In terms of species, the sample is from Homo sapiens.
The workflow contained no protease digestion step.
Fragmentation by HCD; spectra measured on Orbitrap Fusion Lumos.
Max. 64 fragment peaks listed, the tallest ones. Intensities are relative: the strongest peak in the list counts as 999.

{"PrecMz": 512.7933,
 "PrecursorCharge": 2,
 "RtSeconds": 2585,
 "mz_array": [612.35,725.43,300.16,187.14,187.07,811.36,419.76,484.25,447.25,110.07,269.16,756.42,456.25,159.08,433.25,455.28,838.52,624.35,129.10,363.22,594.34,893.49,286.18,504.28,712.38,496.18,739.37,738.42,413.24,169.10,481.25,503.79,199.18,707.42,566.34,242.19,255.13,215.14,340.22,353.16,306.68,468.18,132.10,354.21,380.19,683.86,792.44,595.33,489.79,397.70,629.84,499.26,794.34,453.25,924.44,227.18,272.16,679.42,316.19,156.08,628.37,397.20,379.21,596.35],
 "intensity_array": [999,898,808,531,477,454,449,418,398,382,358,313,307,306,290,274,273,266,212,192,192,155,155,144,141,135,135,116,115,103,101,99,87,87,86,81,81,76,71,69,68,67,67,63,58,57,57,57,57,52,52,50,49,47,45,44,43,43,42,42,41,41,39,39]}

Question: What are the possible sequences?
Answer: DALLKSQHI
Confidence: 99%

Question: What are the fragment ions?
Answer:
- y5, 612.35
- y6, 725.43
- b3, 300.16
- b2, 187.07
- y7 2+, 419.76
- y4, 484.25
- b8 2+, 447.25
- imm(H), 110.07
- y2, 269.16
- b7, 756.42
- a2, 159.08
- y8 2+, 455.28
- y7, 838.52
- y6 2+, 363.22
- y5-H2O, 594.34
- b8, 893.49
- precursor-NH3 2+, 504.28
- b7-H2O, 738.42
- b4, 413.24
- int. KSQH, 481.25
- precursor-H2O 2+, 503.79
- int. LL-CO, 199.18
- y6-H2O, 707.42
- int. LK, 242.19
- int. SQH, 353.16
- y5 2+, 306.68
- y1, 132.10
- y6-H2O 2+, 354.21
- y3-NH3, 380.19
- y5-NH3, 595.33
- int. LL, 227.18
- a3, 272.16
- b6, 628.37
- y3-H2O, 379.21

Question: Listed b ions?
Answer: b2, b3, b4, b6, b7 and b8.

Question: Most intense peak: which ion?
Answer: At m/z 612.35: y5, corresponding to the last 5 residues (KSQHI), charge 1+.

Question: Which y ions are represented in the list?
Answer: y1, y2, y4, y5, y6, y7 and y8.

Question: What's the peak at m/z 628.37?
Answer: mz=628.37; ion=b6; description=the first 6 residues (DALLKS), charge 1+